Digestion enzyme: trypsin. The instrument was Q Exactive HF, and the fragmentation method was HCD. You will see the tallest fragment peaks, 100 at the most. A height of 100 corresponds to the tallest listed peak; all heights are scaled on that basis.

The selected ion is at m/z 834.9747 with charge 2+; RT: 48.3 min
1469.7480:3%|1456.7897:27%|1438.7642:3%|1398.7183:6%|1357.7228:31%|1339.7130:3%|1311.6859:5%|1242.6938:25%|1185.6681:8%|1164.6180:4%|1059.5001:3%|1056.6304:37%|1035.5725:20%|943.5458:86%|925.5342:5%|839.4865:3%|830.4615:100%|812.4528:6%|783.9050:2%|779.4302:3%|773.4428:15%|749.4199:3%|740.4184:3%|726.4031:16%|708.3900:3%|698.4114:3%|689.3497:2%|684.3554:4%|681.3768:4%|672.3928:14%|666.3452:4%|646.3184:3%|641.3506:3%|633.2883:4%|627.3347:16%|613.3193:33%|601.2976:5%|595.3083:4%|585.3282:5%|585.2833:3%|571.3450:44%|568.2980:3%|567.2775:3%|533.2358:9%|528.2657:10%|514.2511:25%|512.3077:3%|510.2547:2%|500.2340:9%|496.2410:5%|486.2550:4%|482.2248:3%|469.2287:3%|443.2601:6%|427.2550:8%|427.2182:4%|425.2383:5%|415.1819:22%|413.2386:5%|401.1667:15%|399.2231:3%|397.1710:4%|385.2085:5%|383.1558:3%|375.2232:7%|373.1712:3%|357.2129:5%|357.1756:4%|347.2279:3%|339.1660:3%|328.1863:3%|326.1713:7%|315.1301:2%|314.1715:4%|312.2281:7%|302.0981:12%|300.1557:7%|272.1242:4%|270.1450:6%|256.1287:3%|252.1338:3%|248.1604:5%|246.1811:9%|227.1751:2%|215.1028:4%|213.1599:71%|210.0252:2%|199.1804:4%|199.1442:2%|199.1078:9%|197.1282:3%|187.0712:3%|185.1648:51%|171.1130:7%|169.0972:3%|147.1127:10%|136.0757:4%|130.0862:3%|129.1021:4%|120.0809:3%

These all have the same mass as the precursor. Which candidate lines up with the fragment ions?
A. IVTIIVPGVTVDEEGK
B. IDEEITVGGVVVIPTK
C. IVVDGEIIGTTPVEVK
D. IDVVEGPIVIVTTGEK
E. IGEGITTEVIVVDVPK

Answer: C, IVVDGEIIGTTPVEVK. Looking at matched b and y ions, we get 3 for A, 2 for B, 19 for C, 6 for D and 4 for E.

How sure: 99%
Fragment annotation: [(830.4615, "y8"), (943.5458, "y9"), (213.1599, "b2"), (185.1648, "a2"), (571.3450, "y5"), (1056.6304, "y10"), (613.3193, "b6"), (1357.7228, "y13"), (1456.7897, "y14"), (1242.6938, "y12"), (415.1819, "internal DGEI"), (726.4031, "b7"), (401.1667, "internal VDGE"), (773.4428, "y7"), (672.3928, "y6"), (302.0981, "internal DGE"), (147.1127, "y1"), (246.1811, "y2"), (1185.6681, "y11"), (427.2550, "b4"), (375.2232, "y3"), (326.1713, "internal PVE"), (312.2281, "b3"), (171.1130, "internal IG"), (300.1557, "internal GEI"), (812.4528, "y8-18"), (585.3282, "a6"), (413.2386, "internal GEII"), (425.2383, "internal PVEV"), (357.2129, "y3-18"), (925.5342, "y9-18"), (314.1715, "internal VVD"), (215.1028, "internal VD"), (427.2182, "internal TPVE"), (595.3083, "b6-18"), (272.1242, "internal VDG"), (129.1021, "y1-18"), (199.1804, "internal II-28"), (130.0862, "y1-17"), (1339.7130, "y13-18"), (197.1282, "internal PV"), (187.0712, "internal GE"), (399.2231, "internal TTPV"), (708.3900, "b7-18"), (839.4865, "b8"), (328.1863, "internal VEV"), (698.4114, "a7"), (227.1751, "internal II"), (199.1442, "internal VV")]
Probable second peptide in the scan: TPASFEPTIDYVVTK/2 at m/z 834.43, with b2 199.1078, y2 248.1604, b3 270.1450, y3 347.2279, b4 357.1756, b6 633.2883, y9 1035.5725, b10 1059.5001, y10 1164.6180, y11 1311.6859, y12 1398.7183, y13 1469.7480